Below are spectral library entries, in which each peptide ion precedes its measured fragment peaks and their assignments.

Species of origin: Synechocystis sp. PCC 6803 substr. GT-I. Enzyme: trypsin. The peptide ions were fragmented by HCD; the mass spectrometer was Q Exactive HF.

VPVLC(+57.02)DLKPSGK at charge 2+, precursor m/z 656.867
120.08 -- 0.04
129.10 -- 0.12 "y1-H2O"
130.09 -- 0.04 "y1-NH3"
133.04 -- 0.04 "imm. C(cam)"
136.08 -- 0.03
147.11 -- 0.06 "y1"
169.13 -- 0.48 "a2"
175.12 -- 0.03
185.17 -- 0.03 "internal VL-CO"
186.12 -- 0.04 "y2-H2O"
197.13 -- 0.71 "b2"
204.13 -- 0.07 "y2"
213.16 -- 0.02 "internal VL"
218.15 -- 0.04
260.13 -- 0.03
272.17 -- 0.01
274.12 -- 0.01 "internal LC(+57.02)"
276.07 -- 0.03 "internal C(+57.02)D"
291.17 -- 0.04 "y3"
296.20 -- 0.21 "b3"
310.21 -- 0.19 "internal PVL"
370.21 -- 0.05 "y4-H2O"
381.29 -- 0.06 "a4"
388.22 -- 0.52 "y4"
389.15 -- 0.13 "internal LC(+57.02)D"
409.28 -- 0.09 "b4"
448.20 -- 0.04
452.73 -- 0.04 "y8(2+)"
470.24 -- 0.04 "internal PVLC(+57.02)"
474.24 -- 0.02
488.22 -- 0.04 "internal VLC(+57.02)D"
502.23 -- 0.07 "internal LC(+57.02)DL"
509.27 -- 0.12 "y9(2+)"
516.31 -- 0.10 "y5"
517.24 -- 0.01 "internal C(+57.02)DLK"
543.29 -- 0.03
558.81 -- 0.08 "y10(2+)"
561.29 -- 0.03
569.31 -- 0.04 "b5"
585.27 -- 0.07 "internal PVLC(+57.02)D"
598.33 -- 0.06 "y11-H2O(2+)"
601.30 -- 0.04
607.33 -- 1.00 "y11(2+)"
629.40 -- 0.17 "y6"
630.33 -- 0.01
647.86 -- 0.05 "prec-H2O(2+)"
663.27 -- 0.02
684.34 -- 0.08 "b6"
698.36 -- 0.04 "internal PVLC(+57.02)DL"
744.43 -- 0.13 "y7"
762.34 -- 0.03
769.43 -- 0.03 "a7"
796.42 -- 0.01
797.42 -- 0.06 "b7"
826.45 -- 0.06
871.42 -- 0.01
886.45 -- 0.03 "y8-H2O"
889.45 -- 0.03
904.46 -- 0.37 "y8"
925.52 -- 0.07 "b8"
999.53 -- 0.03 "y9-H2O"
1017.54 -- 0.48 "y9"
1116.61 -- 0.24 "y10"
1213.66 -- 0.08 "y11"
Estimated confidence: firm

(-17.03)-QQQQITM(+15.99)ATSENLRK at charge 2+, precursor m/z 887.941
129.10 -- 0.04 "y1-H2O"
130.09 -- 0.05 "y1-NH3"
142.55 -- 0.04
163.51 -- 0.04
180.99 -- 0.04
192.96 -- 0.05
205.34 -- 0.04
205.54 -- 0.04
209.52 -- 0.32
209.53 -- 0.52
209.66 -- 0.04
209.84 -- 0.04
240.10 -- 0.24 "b2"
241.89 -- 0.04
244.36 -- 0.04
245.14 -- 0.04
257.12 -- 0.28 "internal QQ"
303.21 -- 0.08 "y2"
353.10 -- 0.04
355.08 -- 0.05
368.16 -- 0.55 "b3"
385.18 -- 0.27 "internal QQQ"
425.92 -- 0.05
433.14 -- 0.04
441.25 -- 0.04
479.19 -- 0.07 "b4-NH3"
496.22 -- 0.88 "b4"
507.01 -- 0.04
530.34 -- 0.18 "y4"
533.46 -- 0.05
609.30 -- 0.38 "b5"
692.34 -- 0.09 "b6-H2O"
697.17 -- 0.05
707.88 -- 0.05
710.34 -- 0.10 "b6"
746.42 -- 0.20 "y6"
847.45 -- 0.39 "y7"
855.94 -- 1.00 "prec-CH4SO(2+)"
878.94 -- 0.09 "prec-H2O(2+)"
879.43 -- 0.23 "prec-NH3(2+)"
918.50 -- 0.33 "y8"
1001.54 -- 0.18 "y9-CH4SO"
1065.53 -- 0.25 "y9"
1102.59 -- 0.42 "y10-CH4SO"
1166.58 -- 0.82 "y10"
1215.67 -- 0.17 "y11-CH4SO"
1279.66 -- 0.24 "y11"
Estimated confidence: firm

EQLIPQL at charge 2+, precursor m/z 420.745
59.58 -- 0.01
70.07 -- 1.00 "imm. P"
71.09 -- 0.02
72.29 -- 0.01
84.05 -- 0.33 "imm. E-H2O"
84.05 -- 0.02
85.10 -- 0.02
86.10 -- 0.90 "imm. L/I"
92.93 -- 0.01
101.07 -- 0.18 "imm. Q"
102.06 -- 0.01 "a1"
115.09 -- 0.24
117.28 -- 0.01
120.08 -- 0.01
129.07 -- 0.09
131.92 -- 0.01
132.10 -- 0.27 "y1"
133.46 -- 0.01
147.08 -- 0.01
149.02 -- 0.02
163.76 -- 0.01
175.12 -- 0.01
176.62 -- 0.01
178.65 -- 0.01
197.13 -- 0.05
198.12 -- 0.08 "internal PQ-CO"
199.18 -- 0.05
212.10 -- 0.05
212.44 -- 0.01
219.64 -- 0.01
226.12 -- 0.40 "internal PQ"
227.10 -- 0.02
228.64 -- 0.04
235.13 -- 0.01
240.10 -- 0.25 "b2-H2O"
242.15 -- 0.07 "y2-H2O"
243.13 -- 0.12 "y2-NH3"
258.11 -- 0.30 "b2"
260.16 -- 0.04 "y2"
286.67 -- 0.01
291.17 -- 0.02
294.18 -- 0.02
308.80 -- 0.01
325.19 -- 0.18
339.18 -- 0.01
339.20 -- 0.02 "y3-H2O"
340.19 -- 0.30 "y3-NH3"
340.68 -- 0.01
353.18 -- 0.55 "b3-H2O"
353.74 -- 0.01
355.16 -- 0.05
357.21 -- 0.21 "y3"
371.19 -- 0.49 "b3"
438.27 -- 0.09
456.28 -- 0.03 "a4"
466.27 -- 0.09 "b4-H2O"
468.25 -- 0.02
483.22 -- 0.01
484.28 -- 0.19 "b4"
678.63 -- 0.01
Estimated confidence: firm

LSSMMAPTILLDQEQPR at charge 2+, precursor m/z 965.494
136.08 -- 0.02
173.13 -- 0.02 "a2"
175.12 -- 0.03 "y1"
185.16 -- 0.02
197.13 -- 0.02
199.11 -- 0.02 "internal PT"
201.12 -- 0.03 "b2"
210.03 -- 0.02
219.08 -- 0.03 "internal SM"
252.13 -- 0.03
263.09 -- 0.02 "internal MM"
270.14 -- 0.11 "b3-H2O"
272.17 -- 0.08 "y2"
288.10 -- 0.03 "internal SSM-H2O"
288.16 -- 0.05 "b3"
294.18 -- 0.02 "internal PTI-H2O"
306.11 -- 0.03 "internal SSM"
312.19 -- 0.02 "internal PTI"
326.17 -- 0.02
332.11 -- 0.02 "internal SMM-H2O"
334.13 -- 0.04 "internal MMA"
343.20 -- 0.03
350.12 -- 0.03 "internal SMM"
400.23 -- 0.04 "y3"
401.19 -- 0.02 "b4-H2O"
403.15 -- 0.03
414.23 -- 0.02
419.14 -- 0.03
419.19 -- 0.02 "b4"
421.16 -- 0.02 "internal SMMA"
425.28 -- 0.02 "internal PTIL"
432.19 -- 0.02
437.15 -- 0.04 "internal SSMM"
441.22 -- 0.02
472.17 -- 0.03
472.22 -- 0.04
474.24 -- 0.05
490.18 -- 0.07
490.23 -- 0.03
499.72 -- 0.02
508.19 -- 0.06
511.25 -- 0.02
529.27 -- 0.02 "y4"
545.28 -- 0.03
550.24 -- 0.02 "b5"
576.25 -- 0.02
585.25 -- 0.02
603.26 -- 0.04 "b6-H2O"
621.27 -- 0.03 "b6"
655.36 -- 0.04 "y11(2+)"
657.33 -- 0.13 "y5"
772.36 -- 0.10 "y6"
885.44 -- 0.12 "y7"
947.56 -- 0.05
972.48 -- 0.02
998.53 -- 0.19 "y8"
1092.04 -- 0.02
1111.61 -- 0.05 "y9"
1212.66 -- 0.04 "y10"
1291.71 -- 0.03 "y11-H2O"
1292.70 -- 0.03 "y11-H2O 13C"
1309.71 -- 1.00 "y11"
1380.75 -- 0.26 "y12"
1511.79 -- 0.10 "y13"
Estimated confidence: firm